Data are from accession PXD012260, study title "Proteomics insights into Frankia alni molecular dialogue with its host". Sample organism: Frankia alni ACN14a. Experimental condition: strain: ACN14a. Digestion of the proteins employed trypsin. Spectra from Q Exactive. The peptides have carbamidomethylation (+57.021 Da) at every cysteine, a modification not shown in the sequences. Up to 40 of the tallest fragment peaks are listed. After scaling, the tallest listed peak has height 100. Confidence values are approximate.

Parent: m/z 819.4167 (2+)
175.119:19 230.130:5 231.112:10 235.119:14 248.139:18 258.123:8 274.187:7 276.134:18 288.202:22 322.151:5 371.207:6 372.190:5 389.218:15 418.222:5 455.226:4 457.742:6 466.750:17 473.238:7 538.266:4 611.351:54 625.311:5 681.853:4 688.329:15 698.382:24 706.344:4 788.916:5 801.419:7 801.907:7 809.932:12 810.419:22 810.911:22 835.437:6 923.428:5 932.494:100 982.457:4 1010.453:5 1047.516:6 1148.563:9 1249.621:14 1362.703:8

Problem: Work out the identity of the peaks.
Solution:
932.494 y8
611.351 y5
698.382 y6
810.911 p-NH3++
810.419 p-H2O++
288.202 y2
175.119 y1
276.134 b2
248.139 a2
466.750 y8++
389.218 b3
688.329 b6-H2O
1249.621 y11
235.119 int PH
1148.563 y10
1362.703 y12
258.123 b2-H2O
473.238 b4-NH3
835.437 y7
457.742 y8-H2O++
1047.516 y9
371.207 b3-H2O
372.190 b3-NH3
625.311 y11++
418.222 y7++
322.151 int PHS
923.428 b8-NH3
1010.453 b9-NH3
706.344 b6
681.853 y12++

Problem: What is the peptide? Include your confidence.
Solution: QFLTTDPHSPPELR
Conf.: high

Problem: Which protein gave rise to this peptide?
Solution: Zinc metalloendopeptidase (FRAAL4107, Q0RIC1), residues 628 to 641.

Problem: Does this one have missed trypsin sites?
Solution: No missed sites.

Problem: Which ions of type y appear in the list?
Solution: y1, y2, y5, y6, y7, y8, y9, y10, y11 and y12.

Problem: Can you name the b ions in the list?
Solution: b2, b3 and b6.